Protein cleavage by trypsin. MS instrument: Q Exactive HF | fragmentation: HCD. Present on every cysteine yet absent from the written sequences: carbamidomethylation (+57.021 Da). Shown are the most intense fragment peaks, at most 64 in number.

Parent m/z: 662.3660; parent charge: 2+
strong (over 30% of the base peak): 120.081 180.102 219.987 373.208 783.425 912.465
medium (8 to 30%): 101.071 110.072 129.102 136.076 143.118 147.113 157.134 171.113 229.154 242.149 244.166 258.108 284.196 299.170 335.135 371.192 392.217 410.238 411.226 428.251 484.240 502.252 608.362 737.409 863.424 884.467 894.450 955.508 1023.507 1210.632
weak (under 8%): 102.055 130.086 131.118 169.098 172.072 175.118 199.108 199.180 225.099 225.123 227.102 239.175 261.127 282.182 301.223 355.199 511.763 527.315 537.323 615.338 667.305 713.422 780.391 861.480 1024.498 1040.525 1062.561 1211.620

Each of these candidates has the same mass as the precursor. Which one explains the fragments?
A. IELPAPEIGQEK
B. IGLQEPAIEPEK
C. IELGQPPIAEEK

IGLQEPAIEPEK, choice B.

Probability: 0.90
Identified fragments:
783.425: y7
373.208: y3
912.465: y8
171.113: b2
258.108: internal QE
502.252: y4
143.118: a2
147.113: y1
101.071: imm(Q)
242.149: internal LQ
484.240: y4-18
1023.507: y9-17
299.170: internal GLQ
411.226: internal EPAI
894.450: y8-18
1210.632: y11
129.102: y1-18
392.217: y7^2+
284.196: b3
371.192: internal LQE
511.763: y9-18^2+
1040.525: y9
130.086: y1-17
169.098: internal PA
615.338: y5
227.102: internal EP
282.182: internal PAI
102.055: imm(E)
199.108: internal EP-28
355.199: y3-18